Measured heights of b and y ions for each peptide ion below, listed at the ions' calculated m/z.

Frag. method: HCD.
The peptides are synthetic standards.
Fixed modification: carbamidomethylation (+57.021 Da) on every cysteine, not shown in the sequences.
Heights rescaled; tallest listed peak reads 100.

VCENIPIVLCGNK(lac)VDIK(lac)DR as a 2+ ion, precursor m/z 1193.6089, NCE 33
175.119; I=45 = y1+
290.146; I=16 = y2+
490.262; I=33 = y3+
603.346; I=100 = y4+
718.373; I=49 = y5+
817.441; I=31 = y6+
1017.557; I=21 = y7+
1131.600; I=13 = y8+
1188.622; I=73 = y9+

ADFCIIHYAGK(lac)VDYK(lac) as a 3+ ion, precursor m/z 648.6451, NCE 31
110.071; I=27 = y1++
187.071; I=100 = b2+
334.140; I=92 = b3+
544.269; I=2 = y8++
612.798; I=48 = y9++
796.409; I=1 = y5+
879.432; I=10 = y13++
936.945; I=1 = y14++
1148.519; I=29 = b10+
1224.589; I=5 = y9+

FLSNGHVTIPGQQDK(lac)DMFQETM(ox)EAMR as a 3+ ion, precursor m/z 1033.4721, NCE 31
175.119; I=100 = y1+
261.160; I=45 = b2+
306.159; I=31 = y2+
327.141; I=8 = y5++
348.192; I=12 = b3+
377.197; I=46 = y3+
377.665; I=5 = y6++
378.195; I=5 = b7++
442.186; I=18 = y7++
485.261; I=6 = b9++
506.239; I=42 = y4+
626.328; I=10 = b12++
645.270; I=7 = y10++
656.315; I=2 = b6+
747.870; I=1 = b14++
754.322; I=49 = y6+
755.383; I=2 = b7+
883.365; I=58 = y7+
905.442; I=11 = b16++
969.515; I=7 = b9+
970.962; I=2 = b17++
1011.423; I=50 = y8+
1016.924; I=4 = y16++
1065.450; I=68 = y17++
1066.568; I=7 = b10+
1121.993; I=3 = y18++
1158.492; I=41 = y9+
1289.532; I=31 = y10+
1290.580; I=6 = y21++
1361.610; I=1 = b23++
1379.707; I=6 = b13+
1404.559; I=23 = y11+
1604.675; I=5 = y12+
1719.702; I=7 = y13+
1847.761; I=2 = y14+
1975.819; I=1 = y15+